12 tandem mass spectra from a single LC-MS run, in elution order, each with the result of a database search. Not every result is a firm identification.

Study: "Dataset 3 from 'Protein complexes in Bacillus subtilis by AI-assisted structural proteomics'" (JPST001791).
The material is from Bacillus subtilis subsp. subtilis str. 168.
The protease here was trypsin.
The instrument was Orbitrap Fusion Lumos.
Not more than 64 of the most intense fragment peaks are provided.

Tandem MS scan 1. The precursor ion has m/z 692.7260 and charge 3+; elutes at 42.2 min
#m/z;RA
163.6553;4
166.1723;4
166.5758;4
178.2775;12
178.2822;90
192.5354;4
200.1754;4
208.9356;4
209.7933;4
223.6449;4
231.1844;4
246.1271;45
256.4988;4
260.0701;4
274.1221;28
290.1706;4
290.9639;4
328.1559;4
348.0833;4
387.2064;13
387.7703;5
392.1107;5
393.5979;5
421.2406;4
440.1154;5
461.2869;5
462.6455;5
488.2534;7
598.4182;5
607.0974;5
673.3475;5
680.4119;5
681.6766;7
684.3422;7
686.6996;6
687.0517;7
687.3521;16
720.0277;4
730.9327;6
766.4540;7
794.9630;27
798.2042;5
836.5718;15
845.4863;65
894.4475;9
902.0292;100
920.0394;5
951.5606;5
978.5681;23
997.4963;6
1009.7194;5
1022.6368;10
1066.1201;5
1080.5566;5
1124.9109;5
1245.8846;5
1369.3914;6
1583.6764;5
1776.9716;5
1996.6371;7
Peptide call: C[+71.0371]VITGATVTHGEPPRLLLK
How sure: 0.90
Assigned peaks:
- y17++, 902.0292
- y16++, 845.4863
- a2, 246.1271
- b2, 274.1221
- y15++, 794.9630
- y7, 836.5718
- b3, 387.2064
- y9, 1022.6368
- b4, 488.2534
- precursor-NH3+++, 687.0517
- y14++, 766.4540
- y13++, 730.9327
- y18++, 951.5606
- y12++, 680.4119

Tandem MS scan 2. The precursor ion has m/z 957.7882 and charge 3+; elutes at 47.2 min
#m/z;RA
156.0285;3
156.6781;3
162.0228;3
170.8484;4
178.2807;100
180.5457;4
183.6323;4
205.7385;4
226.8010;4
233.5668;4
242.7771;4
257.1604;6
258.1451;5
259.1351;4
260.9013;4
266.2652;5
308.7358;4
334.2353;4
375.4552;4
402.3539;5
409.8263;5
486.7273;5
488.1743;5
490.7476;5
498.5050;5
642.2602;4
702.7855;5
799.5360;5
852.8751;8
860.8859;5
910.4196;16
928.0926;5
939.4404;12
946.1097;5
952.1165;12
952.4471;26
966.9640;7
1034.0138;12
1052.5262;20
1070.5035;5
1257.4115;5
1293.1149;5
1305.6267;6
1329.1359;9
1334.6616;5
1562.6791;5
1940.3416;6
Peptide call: TNAGC[+71.0371]C[+71.0371]LHVHTVNNNVISELYGDQK
How sure: 0.60
Also possible: another sequence or form (0.40)
Assigned peaks:
- precursor-NH3+++ M+1, 952.4471
- y9, 1052.5262
- b16++, 910.4196
- precursor-NH3+++, 952.1165
- y8, 939.4404
- y18++, 1034.0138
- b17++, 966.9640
- y2-H2O, 257.1604
- y22++, 1293.1149
- b15++, 860.8859
- y2-NH3, 258.1451

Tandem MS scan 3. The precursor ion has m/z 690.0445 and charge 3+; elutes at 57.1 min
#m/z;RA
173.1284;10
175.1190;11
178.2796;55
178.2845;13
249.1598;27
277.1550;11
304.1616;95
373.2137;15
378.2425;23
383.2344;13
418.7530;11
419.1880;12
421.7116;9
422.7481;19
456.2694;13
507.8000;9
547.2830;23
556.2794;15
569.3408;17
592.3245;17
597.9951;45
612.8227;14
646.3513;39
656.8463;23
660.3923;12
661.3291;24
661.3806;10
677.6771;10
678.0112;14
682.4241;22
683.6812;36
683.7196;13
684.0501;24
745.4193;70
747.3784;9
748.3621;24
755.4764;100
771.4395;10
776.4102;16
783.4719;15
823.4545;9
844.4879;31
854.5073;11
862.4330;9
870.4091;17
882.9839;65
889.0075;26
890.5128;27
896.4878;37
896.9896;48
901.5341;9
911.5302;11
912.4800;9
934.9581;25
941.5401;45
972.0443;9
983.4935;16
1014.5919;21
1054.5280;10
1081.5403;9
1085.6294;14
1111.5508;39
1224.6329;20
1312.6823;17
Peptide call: YLGGHNDLLAGLVVVKDER
How sure: 0.99
Matched intensity: 49%
Assigned peaks:
- y2, 304.1616
- y6, 745.4193
- b17++, 882.9839
- y17++ M+1, 896.9896
- y17+++, 597.9951
- b11, 1111.5508
- y5, 646.3513
- y17++, 896.4878
- y7, 844.4879
- a2, 249.1598
- y4, 547.2830
- y9, 1014.5919
- b12, 1224.6329
- y7++, 422.7481
- b8, 870.4091
- b9, 983.4935
- b11++, 556.2794
- y6++, 373.2137
- y10, 1085.6294
- b12++, 612.8227
- y3, 419.1880
- b2, 277.1550
- y1, 175.1190
- b10, 1054.5280
- y9++, 507.8000

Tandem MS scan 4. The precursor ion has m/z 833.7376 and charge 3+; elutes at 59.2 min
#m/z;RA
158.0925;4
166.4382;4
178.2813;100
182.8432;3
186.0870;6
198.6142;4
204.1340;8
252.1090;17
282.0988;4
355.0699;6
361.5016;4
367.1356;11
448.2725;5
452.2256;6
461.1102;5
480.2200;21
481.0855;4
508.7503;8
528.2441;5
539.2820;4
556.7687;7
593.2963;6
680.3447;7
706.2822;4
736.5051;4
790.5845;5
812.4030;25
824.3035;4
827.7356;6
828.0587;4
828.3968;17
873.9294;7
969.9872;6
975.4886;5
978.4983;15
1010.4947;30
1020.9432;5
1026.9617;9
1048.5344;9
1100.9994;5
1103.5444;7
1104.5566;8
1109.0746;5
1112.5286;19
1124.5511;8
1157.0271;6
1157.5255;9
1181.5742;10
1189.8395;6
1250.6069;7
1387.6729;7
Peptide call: HNDLPIEGVQFHPESIM[Oxidation]TSFGK
How sure: 0.99
Matched intensity: 46%
Assigned peaks:
- y18++, 1010.4947
- precursor-CH4SO+++, 812.4030
- b4, 480.2200
- y10, 1112.5286
- b2, 252.1090
- y18-CH4SO++, 978.4983
- b3, 367.1356
- y21++, 1181.5742
- y10-CH4SO, 1048.5344
- y2, 204.1340
- y20++, 1124.5511
- b10 M+1, 1104.5566
- b10, 1103.5444
- b12, 1387.6729
- b11, 1250.6069
- y10++, 556.7687
- a4, 452.2256
- precursor-H2O+++, 827.7356
- b9, 975.4886
- precursor-NH3+++, 828.0587
- y5, 539.2820

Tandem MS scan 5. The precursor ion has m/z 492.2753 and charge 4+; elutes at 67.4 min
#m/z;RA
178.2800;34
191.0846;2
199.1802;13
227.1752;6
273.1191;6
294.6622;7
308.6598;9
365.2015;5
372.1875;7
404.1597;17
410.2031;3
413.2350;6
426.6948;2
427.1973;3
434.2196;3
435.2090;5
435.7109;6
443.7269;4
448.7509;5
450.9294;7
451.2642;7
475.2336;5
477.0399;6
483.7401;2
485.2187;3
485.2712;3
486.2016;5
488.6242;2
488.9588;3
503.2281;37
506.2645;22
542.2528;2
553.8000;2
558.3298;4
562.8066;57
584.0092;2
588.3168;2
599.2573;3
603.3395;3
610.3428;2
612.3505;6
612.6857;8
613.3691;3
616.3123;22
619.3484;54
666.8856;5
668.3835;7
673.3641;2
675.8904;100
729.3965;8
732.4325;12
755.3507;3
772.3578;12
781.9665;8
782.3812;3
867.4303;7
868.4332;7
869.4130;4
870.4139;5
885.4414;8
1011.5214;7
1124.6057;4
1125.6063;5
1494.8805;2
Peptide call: MSGQVILILDEVHRLDK
How sure: 0.99
Matched intensity: 74%
Assigned peaks:
- y11++, 675.8904
- y9++, 562.8066
- y10++, 619.3484
- b5, 503.2281
- b6, 616.3123
- y8++, 506.2645
- b4, 404.1597
- IL-CO internal, 199.1802
- y12++, 732.4325
- b7, 729.3965
- y16+++ M+1, 612.6857
- y13++, 781.9665
- y5, 668.3835
- y11+++ M+1, 451.2642
- SGQV internal, 372.1875
- y11+++, 450.9294
- y8, 1011.5214
- IL internal, 227.1752
- y10+++, 413.2350
- y16+++, 612.3505
- SGQ internal, 273.1191
- y11-H2O++, 666.8856
- y7++, 448.7509
- b5-NH3, 486.2016
- a5, 475.2336
- y9 M+1, 1125.6063
- y9, 1124.6057
- y12+++ M+1, 488.9588
- b5-H2O, 485.2187
- y10-H2O++, 610.3428
- a2, 191.0846
- y12+++, 488.6242
- y9-H2O++, 553.8000
- a6, 588.3168

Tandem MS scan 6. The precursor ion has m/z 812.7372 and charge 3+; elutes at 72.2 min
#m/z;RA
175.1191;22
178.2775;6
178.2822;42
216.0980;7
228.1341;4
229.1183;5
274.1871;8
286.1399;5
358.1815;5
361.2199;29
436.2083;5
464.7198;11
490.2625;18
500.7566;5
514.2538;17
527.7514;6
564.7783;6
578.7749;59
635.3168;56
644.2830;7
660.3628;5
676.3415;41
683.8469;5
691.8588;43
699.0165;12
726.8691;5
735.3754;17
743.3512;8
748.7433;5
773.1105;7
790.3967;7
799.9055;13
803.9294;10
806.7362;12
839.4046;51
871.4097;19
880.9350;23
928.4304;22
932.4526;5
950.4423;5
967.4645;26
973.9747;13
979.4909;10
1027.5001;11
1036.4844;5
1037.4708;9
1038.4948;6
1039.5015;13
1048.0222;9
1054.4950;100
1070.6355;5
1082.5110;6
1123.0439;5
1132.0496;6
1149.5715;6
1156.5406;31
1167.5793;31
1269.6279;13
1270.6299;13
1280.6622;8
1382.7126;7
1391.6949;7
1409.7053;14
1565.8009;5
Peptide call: RPEM[Oxidation]NVQGVELLSQYWESVR
How sure: 0.98
Matched intensity: 82%
Assigned peaks:
- y8, 1054.4950
- b10++, 578.7749
- b11++, 635.3168
- y6, 839.4046
- b12++, 691.8588
- y5, 676.3415
- b10, 1156.5406
- y9, 1167.5793
- y3, 361.2199
- y7, 967.4645
- b15++, 880.9350
- y1, 175.1191
- b8, 928.4304
- b7, 871.4097
- y4, 490.2625
- b13++, 735.3754
- b9++, 514.2538
- y11, 1409.7053
- b16++, 973.9747
- b11 M+1, 1270.6299
- b11, 1269.6279
- precursor-H2O+++, 806.7362
- b9, 1027.5001
- b8++, 464.7198
- y8-NH3, 1037.4708
- y10, 1280.6622
- y2, 274.1871
- b6, 743.3512
- b12, 1382.7126
- SQ internal, 216.0980
- y11-H2O, 1391.6949
- b14-H2O++, 790.3967
- b5, 644.2830
- y19-NH3++, 1132.0496
- y8++, 527.7514
- b17++, 1038.4948
- y9-H2O, 1149.5715
- y8-H2O, 1036.4844
- b19-NH3++, 1123.0439
- y7-NH3, 950.4423
- b7++, 436.2083
- GVE internal, 286.1399
- VE internal, 229.1183
- y13, 1565.8009
- VQ internal, 228.1341

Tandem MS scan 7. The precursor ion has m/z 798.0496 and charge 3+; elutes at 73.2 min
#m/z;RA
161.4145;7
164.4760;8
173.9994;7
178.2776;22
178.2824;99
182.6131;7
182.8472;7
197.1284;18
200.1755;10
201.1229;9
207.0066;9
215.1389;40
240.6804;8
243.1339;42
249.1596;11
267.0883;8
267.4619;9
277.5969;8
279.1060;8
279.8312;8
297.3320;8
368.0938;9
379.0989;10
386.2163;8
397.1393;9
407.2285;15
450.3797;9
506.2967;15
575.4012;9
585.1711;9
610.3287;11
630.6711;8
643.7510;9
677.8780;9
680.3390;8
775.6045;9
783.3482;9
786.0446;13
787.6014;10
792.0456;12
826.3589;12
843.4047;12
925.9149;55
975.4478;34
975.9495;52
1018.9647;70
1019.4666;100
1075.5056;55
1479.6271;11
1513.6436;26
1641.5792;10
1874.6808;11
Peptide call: ELLSVTVHPEDEEAYEFWAK
How sure: 0.90
Matched intensity: 53%
Assigned peaks:
- y17++ M+1, 1019.4666
- y17++, 1018.9647
- y15++, 925.9149
- y18++, 1075.5056
- y16++ M+1, 975.9495
- b2, 243.1339
- a2, 215.1389
- y16++, 975.4478
- y12, 1513.6436
- precursor-H2O+++, 792.0456
- y6, 843.4047
- y2-NH3, 201.1229
- y5, 680.3390
- y3-H2O, 386.2163

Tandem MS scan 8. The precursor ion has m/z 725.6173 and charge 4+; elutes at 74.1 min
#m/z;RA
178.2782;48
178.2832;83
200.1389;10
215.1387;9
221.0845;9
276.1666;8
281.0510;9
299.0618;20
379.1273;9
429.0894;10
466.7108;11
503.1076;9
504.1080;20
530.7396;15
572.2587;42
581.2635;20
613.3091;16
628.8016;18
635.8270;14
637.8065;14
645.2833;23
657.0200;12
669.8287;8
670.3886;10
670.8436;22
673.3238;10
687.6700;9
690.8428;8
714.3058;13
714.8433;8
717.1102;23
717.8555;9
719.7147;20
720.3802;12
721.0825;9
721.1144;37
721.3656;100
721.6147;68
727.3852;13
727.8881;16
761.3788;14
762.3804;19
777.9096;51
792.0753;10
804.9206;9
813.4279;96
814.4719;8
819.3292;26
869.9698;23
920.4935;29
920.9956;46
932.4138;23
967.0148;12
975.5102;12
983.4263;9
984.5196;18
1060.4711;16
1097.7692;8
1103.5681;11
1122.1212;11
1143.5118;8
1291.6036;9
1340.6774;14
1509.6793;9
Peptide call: ERTEEC[+71.0371]IQTIATIADQELNSHVSLK
How sure: 0.90
Assigned peaks:
- precursor-NH3++++, 721.3656
- y15++, 813.4279
- precursor-NH3++++ M+1, 721.6147
- y14++, 777.9096
- y17++ M+1, 920.9956
- b9-H2O++, 572.2587
- precursor-H2O++++, 721.1144
- y17++, 920.4935
- b6, 819.3292
- b5, 645.2833
- b7, 932.4138
- y16++, 869.9698
- y12++, 670.8436
- b9++, 581.2635
- b10-H2O++, 628.8016
- y18++, 984.5196
- b8, 1060.4711
- y13++ M+1, 727.8881
- b8++, 530.7396
- b10++, 637.8065
- y12, 1340.6774
- y13++, 727.3852
- y18-H2O++, 975.5102
- b7++, 466.7108
- b11++, 673.3238
- y6, 670.3886
- y15-NH3++, 804.9206
- y4-NH3++, 215.1387
- b12-H2O++, 714.8433
- b9-H2O, 1143.5118

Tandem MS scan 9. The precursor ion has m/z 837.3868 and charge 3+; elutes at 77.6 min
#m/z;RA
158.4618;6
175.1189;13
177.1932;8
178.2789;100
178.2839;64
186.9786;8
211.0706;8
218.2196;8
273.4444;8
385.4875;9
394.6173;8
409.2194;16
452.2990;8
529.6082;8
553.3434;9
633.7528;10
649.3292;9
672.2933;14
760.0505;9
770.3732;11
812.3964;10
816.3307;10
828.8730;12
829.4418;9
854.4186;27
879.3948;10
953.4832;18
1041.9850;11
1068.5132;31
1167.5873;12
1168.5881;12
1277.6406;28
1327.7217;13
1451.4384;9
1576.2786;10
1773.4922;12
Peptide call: TEIPHAWTM[Oxidation]MEVDVTNMVAYR
How sure: 0.50
Also possible: TEIPHAWTMM[Oxidation]EVDVTNMVAYR (0.40)
The peaks do not settle the modification site.
Assigned peaks for the first candidate:
- y9, 1068.5132
- y7, 854.4186
- y8, 953.4832
- y3, 409.2194
- b11++, 672.2933
- y1, 175.1189
- y10 M+1, 1168.5881
- y10, 1167.5873
- b14++, 828.8730
- b15++, 879.3948
- b6, 649.3292

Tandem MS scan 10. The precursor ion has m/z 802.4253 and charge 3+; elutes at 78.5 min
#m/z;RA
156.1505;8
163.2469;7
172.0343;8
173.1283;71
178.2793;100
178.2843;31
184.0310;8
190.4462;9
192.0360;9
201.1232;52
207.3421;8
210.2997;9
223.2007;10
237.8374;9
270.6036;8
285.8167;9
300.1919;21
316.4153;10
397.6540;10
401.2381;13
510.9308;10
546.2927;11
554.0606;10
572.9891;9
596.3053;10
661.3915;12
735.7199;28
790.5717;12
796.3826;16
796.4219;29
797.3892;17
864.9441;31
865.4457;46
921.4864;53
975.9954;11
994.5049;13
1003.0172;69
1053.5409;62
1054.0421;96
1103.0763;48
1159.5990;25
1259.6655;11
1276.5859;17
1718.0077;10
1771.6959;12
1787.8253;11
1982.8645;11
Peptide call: SIVTYLNNEIVSHSIFHYIR
How sure: 0.90
Matched intensity: 61%
Assigned peaks:
- y17++ M+1, 1054.0421
- a2, 173.1283
- y16++, 1003.0172
- y17++, 1053.5409
- y15++, 921.4864
- b2, 201.1232
- y18++, 1103.0763
- y14++ M+1, 865.4457
- y14++, 864.9441
- precursor-H2O+++, 796.4219
- y18+++, 735.7199
- y9, 1159.5990
- b3, 300.1919
- b4, 401.2381
- y16-NH3++, 994.5049
- b5-H2O, 546.2927

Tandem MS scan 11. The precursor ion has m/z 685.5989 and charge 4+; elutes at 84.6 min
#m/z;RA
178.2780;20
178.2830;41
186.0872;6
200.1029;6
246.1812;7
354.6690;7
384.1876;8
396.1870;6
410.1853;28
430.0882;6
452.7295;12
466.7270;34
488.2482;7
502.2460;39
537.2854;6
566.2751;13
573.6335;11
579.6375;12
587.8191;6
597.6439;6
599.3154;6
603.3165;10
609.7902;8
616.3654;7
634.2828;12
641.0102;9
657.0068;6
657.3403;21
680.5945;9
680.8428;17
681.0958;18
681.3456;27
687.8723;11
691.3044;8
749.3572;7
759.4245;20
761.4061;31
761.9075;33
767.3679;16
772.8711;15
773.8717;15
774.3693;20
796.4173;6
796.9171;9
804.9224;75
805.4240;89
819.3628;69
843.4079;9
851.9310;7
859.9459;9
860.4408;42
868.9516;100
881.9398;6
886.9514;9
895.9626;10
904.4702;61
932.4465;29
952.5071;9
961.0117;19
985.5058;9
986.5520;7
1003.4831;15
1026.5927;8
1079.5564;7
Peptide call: NKDEFGQLAQSFNSFTHSLTQIVK
How sure: 0.90
Matched intensity: 70%
Assigned peaks:
- y15++, 868.9516
- y14++ M+1, 805.4240
- y14++, 804.9224
- b7, 819.3628
- y16++, 904.4702
- y15-NH3++, 860.4408
- b9++, 502.2460
- b8++, 466.7270
- y13++ M+1, 761.9075
- y13++, 761.4061
- b8, 932.4465
- b7++, 410.1853
- precursor-NH3++++, 681.3456
- y17++, 961.0117
- precursor-H2O++++, 681.0958
- b9, 1003.4831
- b10++, 566.2751
- y15+++, 579.6375
- b5, 634.2828
- y12++, 687.8723
- y16-NH3++, 895.9626
- y16+++, 603.3165
- y17+++, 641.0102
- y15-H2O++, 859.9459
- y17-NH3++, 952.5071
- b11++, 609.7902
- y9, 1026.5927
- b6, 691.3044
- y2, 246.1812
- AQ internal, 200.1029
- GQ internal, 186.0872

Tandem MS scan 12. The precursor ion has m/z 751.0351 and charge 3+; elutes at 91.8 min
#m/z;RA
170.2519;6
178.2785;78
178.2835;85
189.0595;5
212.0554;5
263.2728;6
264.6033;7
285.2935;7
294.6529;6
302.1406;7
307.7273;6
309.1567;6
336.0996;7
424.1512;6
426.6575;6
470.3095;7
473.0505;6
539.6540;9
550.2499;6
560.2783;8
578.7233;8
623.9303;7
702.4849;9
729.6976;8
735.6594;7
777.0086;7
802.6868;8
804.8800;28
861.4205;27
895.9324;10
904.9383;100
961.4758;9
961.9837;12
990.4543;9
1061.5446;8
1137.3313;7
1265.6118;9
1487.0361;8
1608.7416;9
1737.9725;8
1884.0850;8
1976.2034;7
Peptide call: [Gln->pyro-Glu]-QAFLSIDDIFKEDADYLHK
How sure: 0.90
Matched intensity: 37%
Assigned peaks:
- y15++, 904.9383
- y13++, 804.8800
- y7, 861.4205
- y16++ M+1, 961.9837
- y15-H2O++, 895.9324
- y16++, 961.4758
- y8, 990.4543
- y13, 1608.7416
- y10, 1265.6118
- y18-H2O++, 1061.5446